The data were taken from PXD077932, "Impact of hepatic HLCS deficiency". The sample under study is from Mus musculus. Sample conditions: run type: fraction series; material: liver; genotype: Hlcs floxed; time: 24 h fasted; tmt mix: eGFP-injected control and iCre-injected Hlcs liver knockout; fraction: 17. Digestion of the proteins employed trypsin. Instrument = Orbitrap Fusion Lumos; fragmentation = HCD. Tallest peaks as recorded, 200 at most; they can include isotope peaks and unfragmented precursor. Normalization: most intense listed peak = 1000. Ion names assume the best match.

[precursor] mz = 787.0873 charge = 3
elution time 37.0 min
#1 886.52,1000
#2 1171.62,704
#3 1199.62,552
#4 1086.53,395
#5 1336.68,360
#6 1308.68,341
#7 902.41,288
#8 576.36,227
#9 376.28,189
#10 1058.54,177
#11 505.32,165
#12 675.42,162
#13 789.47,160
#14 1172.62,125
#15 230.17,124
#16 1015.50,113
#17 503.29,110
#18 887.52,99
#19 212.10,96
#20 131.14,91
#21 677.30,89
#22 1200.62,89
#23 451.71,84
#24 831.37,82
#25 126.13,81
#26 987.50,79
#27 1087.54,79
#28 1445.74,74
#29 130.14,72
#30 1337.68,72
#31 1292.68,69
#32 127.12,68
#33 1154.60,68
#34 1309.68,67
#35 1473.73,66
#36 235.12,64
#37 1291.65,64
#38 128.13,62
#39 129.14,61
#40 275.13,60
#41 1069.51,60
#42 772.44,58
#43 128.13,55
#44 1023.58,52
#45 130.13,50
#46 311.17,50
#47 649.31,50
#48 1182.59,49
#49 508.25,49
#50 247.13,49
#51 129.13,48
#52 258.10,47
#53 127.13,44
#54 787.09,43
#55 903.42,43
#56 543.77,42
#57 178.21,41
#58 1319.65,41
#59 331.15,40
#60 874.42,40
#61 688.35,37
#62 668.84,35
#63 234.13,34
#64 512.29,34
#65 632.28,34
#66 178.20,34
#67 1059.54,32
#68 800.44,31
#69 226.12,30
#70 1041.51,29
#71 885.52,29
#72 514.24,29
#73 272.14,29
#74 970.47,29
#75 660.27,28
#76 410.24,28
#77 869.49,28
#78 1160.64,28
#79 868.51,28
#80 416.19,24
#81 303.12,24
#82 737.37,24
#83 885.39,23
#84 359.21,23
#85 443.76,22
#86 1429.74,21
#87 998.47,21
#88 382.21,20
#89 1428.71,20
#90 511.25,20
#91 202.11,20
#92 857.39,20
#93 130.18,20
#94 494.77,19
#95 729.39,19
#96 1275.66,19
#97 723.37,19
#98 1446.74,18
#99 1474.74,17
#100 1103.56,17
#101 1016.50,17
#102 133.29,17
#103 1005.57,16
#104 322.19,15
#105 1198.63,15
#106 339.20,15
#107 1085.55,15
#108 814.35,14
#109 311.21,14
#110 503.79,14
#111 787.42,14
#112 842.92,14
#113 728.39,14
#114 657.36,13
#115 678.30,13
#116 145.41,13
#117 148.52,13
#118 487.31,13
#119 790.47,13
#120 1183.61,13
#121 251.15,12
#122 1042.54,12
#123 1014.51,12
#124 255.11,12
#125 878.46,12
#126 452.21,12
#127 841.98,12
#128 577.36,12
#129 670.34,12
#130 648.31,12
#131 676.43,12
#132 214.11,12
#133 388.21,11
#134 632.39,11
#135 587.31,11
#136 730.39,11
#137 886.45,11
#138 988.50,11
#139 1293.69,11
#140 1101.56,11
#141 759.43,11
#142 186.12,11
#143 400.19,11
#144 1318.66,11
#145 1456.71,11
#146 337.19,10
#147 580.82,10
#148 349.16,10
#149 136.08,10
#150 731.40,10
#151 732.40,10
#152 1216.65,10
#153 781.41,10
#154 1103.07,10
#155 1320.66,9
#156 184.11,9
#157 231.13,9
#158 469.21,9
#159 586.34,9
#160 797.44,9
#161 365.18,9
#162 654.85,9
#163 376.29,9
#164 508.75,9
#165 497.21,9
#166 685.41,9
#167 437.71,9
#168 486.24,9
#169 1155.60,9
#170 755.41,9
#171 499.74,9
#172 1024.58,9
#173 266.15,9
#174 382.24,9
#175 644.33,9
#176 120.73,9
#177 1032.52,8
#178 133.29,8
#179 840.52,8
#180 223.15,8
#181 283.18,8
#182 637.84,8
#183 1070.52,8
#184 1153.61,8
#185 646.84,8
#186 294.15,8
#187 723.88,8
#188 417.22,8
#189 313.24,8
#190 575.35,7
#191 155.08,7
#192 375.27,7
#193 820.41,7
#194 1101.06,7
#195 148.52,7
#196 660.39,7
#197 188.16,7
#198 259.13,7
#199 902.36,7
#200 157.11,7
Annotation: 376.28 -> y1+, 505.32 -> y2+, 576.36 -> y3+, 675.42 -> y4+, 789.47 -> y5+, 886.52 -> y6+, 443.76 -> y6++, 1023.58 -> y7+, 512.29 -> y7++, 1160.64 -> y8+, 580.82 -> y8++, 841.98 -> y14++, 272.14 -> b2+, 400.19 -> b3+, 514.24 -> b4+, 677.30 -> b5+, 831.37 -> b7+, 416.19 -> b7++, 902.41 -> b8+, 451.71 -> b8++, 1015.50 -> b9+, 508.25 -> b9++, 1086.53 -> b10+, 543.77 -> b10++, 1199.62 -> b11+, 1336.68 -> b12+, 668.84 -> b12++, 1473.73 -> b13+, 737.37 -> b13++, 842.92 -> b15++, 487.31 -> y2-H2O+, 772.44 -> y5-NH3+, 868.51 -> y6-H2O+, 869.49 -> y6-NH3+, 1005.57 -> y7-H2O+, 503.29 -> y7-H2O++, 255.11 -> b2-NH3+, 497.21 -> b4-NH3+, 660.27 -> b5-NH3+, 814.35 -> b7-NH3+, 885.39 -> b8-NH3+, 998.47 -> b9-NH3+, 499.74 -> b9-NH3++, 1069.51 -> b10-NH3+, 1182.59 -> b11-NH3+, 1318.66 -> b12-H2O+, 1319.65 -> b12-NH3+, 1456.71 -> b13-NH3+, 486.24 -> a4+, 649.31 -> a5+, 874.42 -> a8+, 987.50 -> a9+, 1058.54 -> a10+, 1171.62 -> a11+, 1308.68 -> a12+, 1445.74 -> a13+, 781.41 -> parent-NH3+++, 787.09 -> parent+++, 155.08 -> int. PG, 184.11 -> int. PN-CO, 212.10 -> int. PN, 223.15 -> int. IH-CO, 226.12 -> int. PGA, 235.12 -> int. HP, 247.13 -> int. HH-CO, 251.15 -> int. IH, 275.13 -> int. HH, 311.17 -> int. PNV, 322.19 -> int. AIH, 339.20 -> int. PGAI, 349.16 -> int. HPN, 382.21 -> int. PNVA, 388.21 -> int. IHH, 410.24 -> int. PGAIA, 511.25 -> int. PNVAE, 136.08 -> Imm-Y, 230.17 -> tag ion, 126.13 -> tag reporter, 127.12 -> tag reporter, 127.13 -> tag reporter, 128.13 -> tag reporter, 128.13 -> tag reporter, 129.13 -> tag reporter, 129.14 -> tag reporter, 130.13 -> tag reporter, 130.14 -> tag reporter, 131.14 -> tag reporter, 452.21 -> b8++ iso1, 503.79 -> y7-H2O++ iso1, 508.75 -> b9++ iso1, 577.36 -> y3+ iso1, 676.43 -> y4+ iso1, 678.30 -> b5+ iso1, 787.42 -> parent+++ iso1, 790.47 -> y5+ iso1, 887.52 -> y6+ iso1, 903.42 -> b8+ iso1, 988.50 -> a9+ iso1, 1016.50 -> b9+ iso1, 1024.58 -> y7+ iso1, 1059.54 -> a10+ iso1, 1087.54 -> b10+ iso1, 1172.62 -> a11+ iso1, 1200.62 -> b11+ iso1, 1309.68 -> a12+ iso1, 1320.66 -> b12-NH3+ iso1, 1337.68 -> b12+ iso1, 1446.74 -> a13+ iso1, 1474.74 -> b13+ iso1
Putative peptide: RDQNYPGAIAIHHPNVAEK[TMT6plex]
Est. probability: 0.99
Mods: a TMT 6/10/11-plex tag on K19 | Share of listed intensity explained: 85% | Backbone bonds with an ion: 16 of 18 | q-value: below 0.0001 | Source protein: Protease 1 (P15636) | Protein positions: 342-360 | Stretches of unproven order: R1-D2, P6-G7